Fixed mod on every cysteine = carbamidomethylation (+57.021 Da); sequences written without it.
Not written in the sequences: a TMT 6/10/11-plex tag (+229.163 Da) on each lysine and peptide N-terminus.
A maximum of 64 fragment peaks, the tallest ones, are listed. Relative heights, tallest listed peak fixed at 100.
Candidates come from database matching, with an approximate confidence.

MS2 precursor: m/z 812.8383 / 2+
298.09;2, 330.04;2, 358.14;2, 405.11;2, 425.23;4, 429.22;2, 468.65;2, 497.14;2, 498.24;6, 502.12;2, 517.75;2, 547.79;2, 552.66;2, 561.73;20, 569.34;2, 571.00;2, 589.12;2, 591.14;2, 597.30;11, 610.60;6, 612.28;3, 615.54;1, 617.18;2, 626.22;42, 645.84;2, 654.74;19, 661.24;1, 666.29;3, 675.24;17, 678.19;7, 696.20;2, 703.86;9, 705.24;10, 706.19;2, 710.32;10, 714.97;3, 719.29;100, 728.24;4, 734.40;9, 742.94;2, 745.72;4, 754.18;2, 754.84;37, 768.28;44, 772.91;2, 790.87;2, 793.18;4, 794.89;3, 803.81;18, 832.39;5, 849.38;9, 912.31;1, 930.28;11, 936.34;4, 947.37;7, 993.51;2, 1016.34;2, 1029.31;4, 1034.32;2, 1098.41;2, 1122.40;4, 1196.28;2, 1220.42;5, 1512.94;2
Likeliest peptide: QAS(+79.97)VHDSGEEGEA
Est. probability: 99%
Mods: phosphorylation on S3
Elemental formula: C59[13C]4H99N17[15N]O30P
Calculated monoisotopic mass: 1623.6617 Da
Error: +0.2 ppm
Explained intensity: 74%
Cleavages seen: 11 of 12
Protein match: Protein phosphatase Slingshot homolog 3 (SSH3, Q8TE77)
Position in protein: 647-659
Taxon: Homo sapiens
Measured neutral mass: 1623.662 Da
Ions assigned: [(719.29, "b12-98^2"), (768.28, "b12^2"), (626.22, "b10-98^2"), (561.73, "b9-98^2"), (654.74, "b11-98^2"), (803.81, "parent-18^2"), (675.24, "b10^2"), (597.30, "b4-98"), (930.28, "y9"), (849.38, "b6-98"), (734.40, "b5-98"), (703.86, "b11^2"), (947.37, "b6"), (498.24, "b3-98"), (1220.42, "b9"), (832.39, "b5"), (1029.31, "y10"), (1122.40, "b9-98"), (936.34, "b7-98"), (793.18, "y8"), (425.23, "b6-98^2"), (358.14, "b1"), (517.75, "b7^2"), (591.14, "y6"), (405.11, "y4"), (429.22, "b2"), (1098.41, "y11-98"), (1016.34, "b7-18"), (993.51, "b8-98"), (912.31, "y9-18")]

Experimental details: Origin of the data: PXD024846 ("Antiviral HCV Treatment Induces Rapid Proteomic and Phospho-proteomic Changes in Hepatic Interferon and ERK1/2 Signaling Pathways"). This one is from Homo sapiens. Sample conditions: material: liver biopsy; clinical group: chronic hepatitis C virus infection; treatment: before and after direct-acting antiviral therapy mixed in TMT plex. The mass spectrometer was Orbitrap Fusion. Low-resolution MS/MS; allow 0.5 m/z on fragment masses.